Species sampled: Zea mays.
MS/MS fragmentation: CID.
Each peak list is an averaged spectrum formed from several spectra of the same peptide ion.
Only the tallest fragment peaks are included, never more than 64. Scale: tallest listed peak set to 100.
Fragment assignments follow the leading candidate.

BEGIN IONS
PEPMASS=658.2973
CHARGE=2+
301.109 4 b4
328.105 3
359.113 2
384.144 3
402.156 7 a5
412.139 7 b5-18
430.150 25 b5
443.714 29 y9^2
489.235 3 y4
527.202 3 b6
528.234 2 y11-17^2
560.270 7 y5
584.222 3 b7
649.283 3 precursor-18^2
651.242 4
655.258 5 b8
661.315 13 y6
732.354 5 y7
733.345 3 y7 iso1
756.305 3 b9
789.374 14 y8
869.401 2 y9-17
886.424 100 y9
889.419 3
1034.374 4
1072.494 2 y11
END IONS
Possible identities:
1. GDAGEPGATAENAR, confident, 99%
Modified residues: none
Calculated monoisotopic mass: 1314.5800 Da
Intensity explained: 92%
Bonds covered: 8 of 13